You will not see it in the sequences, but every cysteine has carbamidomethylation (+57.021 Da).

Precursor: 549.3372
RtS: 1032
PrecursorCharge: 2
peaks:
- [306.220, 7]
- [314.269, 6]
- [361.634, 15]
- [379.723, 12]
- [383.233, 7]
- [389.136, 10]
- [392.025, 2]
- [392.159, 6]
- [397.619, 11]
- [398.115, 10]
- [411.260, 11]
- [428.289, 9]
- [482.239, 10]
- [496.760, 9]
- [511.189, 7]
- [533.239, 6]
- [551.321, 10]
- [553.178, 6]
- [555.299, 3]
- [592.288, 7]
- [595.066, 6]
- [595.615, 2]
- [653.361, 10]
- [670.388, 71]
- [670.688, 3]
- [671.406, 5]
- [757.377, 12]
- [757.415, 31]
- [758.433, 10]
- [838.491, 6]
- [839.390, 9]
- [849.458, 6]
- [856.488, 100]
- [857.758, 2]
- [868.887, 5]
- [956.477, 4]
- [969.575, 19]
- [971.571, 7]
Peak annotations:
| m/z | ion |
|---|---|
| 670.39 | y6+ |
| 757.42 | y7+ +S |
| 856.49 | y8+ +V |
| 969.58 | y9+ +I |
| 428.29 | b4+ |
| 653.36 | y6-NH3+ |
| 838.49 | y8-H2O+ |
| 411.26 | b4-NH3+ |
Top candidate: KIVSPVVAER
Conf.: 90%
Modifications: none
Formula: C49H88N14O14
Theoretical neutral mass: 1096.6604 Da
Error: -0.5 ppm
Share of listed intensity explained: 55%
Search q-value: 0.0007
Protein match: HemY domain membrane protein (CCNA_00073, A0A0H3C3P8)
Residues: 217-226
Measured neutral mass: 1096.660 Da
Order taken from the database: P5-R10

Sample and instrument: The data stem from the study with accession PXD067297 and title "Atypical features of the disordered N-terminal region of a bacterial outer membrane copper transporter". Species sampled: Caulobacter vibrioides NA1000. Sample details: strain: NA1000; medium: PYE. Protease for the digest: trypsin. Instrument for these spectra: timsTOF Pro.